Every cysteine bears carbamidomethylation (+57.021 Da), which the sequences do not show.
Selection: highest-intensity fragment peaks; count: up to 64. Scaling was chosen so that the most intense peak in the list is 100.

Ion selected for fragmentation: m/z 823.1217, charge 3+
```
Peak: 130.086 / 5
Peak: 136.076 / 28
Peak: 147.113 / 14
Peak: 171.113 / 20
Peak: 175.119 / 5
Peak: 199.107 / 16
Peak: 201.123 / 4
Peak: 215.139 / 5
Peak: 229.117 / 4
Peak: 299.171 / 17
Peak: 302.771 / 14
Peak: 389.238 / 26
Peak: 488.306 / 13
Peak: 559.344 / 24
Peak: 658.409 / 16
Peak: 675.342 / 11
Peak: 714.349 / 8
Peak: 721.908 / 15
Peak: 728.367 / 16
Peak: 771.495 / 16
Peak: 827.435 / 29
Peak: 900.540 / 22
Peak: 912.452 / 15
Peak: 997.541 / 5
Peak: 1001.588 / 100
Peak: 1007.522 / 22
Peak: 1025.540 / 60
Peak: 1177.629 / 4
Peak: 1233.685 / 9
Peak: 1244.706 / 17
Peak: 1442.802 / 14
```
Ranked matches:
  LDGSAQRVPTPTGSVTELVAVLEK	99%
Modified residues: none
Molecular formula: C107H183N29O37
Mass error: +4.2 ppm
Observed mass: 2466.343 Da
Residues the ladder does not order: G3-R7, P9-T10, P11-T12, G13-V15, L22-E23
Peak identities: 130.086 [y1-17], 147.113 [y1], 171.113 [int(VA)], 199.107 [int(PT)], 201.123 [a2], 229.117 [b2], 389.238 [y3], 488.306 [y4], 559.344 [y5], 658.409 [y6], 675.342 [b14-18^2+], 721.908 [y14^2+], 728.367 [b7], 771.495 [y7], 827.435 [b8], 900.540 [y8], 997.541 [a10], 1001.588 [y9], 1007.522 [b10-18], 1025.540 [b10], 1177.629 [y23^2+], 1244.706 [y12], 1442.802 [y14]

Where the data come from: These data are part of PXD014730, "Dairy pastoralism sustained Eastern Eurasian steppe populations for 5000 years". The sample: organism: Homo sapiens (ancient); material: dental calculus; extract: demineralized, SP3 protein extraction. Digested with trypsin. Mass spectrometer used: Q Exactive.